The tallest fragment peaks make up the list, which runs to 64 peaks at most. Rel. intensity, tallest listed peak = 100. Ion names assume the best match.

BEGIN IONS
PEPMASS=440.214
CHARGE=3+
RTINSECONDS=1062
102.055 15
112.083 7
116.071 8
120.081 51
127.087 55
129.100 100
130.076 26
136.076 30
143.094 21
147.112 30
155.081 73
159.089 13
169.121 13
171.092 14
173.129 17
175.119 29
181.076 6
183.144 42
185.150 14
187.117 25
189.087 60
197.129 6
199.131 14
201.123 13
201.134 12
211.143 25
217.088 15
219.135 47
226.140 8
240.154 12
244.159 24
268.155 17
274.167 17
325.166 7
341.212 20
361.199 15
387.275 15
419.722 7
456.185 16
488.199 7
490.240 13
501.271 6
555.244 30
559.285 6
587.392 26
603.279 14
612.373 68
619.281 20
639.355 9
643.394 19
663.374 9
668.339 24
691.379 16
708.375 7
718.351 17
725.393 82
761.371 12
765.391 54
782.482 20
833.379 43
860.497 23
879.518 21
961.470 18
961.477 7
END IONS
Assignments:
102.055  imm. E
159.089  imm. W
175.119  y1+
201.123  a2+
361.199  y2+
490.240  y3+
603.279  y9++
619.281  y4+
718.351  y5+
833.379  y6+
961.477  y7+
Call: IDEKDVEEWR
Confidence: 0.90
Modifications: none; Chemical formula: C57H87N15O21; Calculated mass: 1317.6201 Da; Matched intensity: 13%; Bonds covered: 8 of 9

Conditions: Peptides were produced with trypsin as the protease.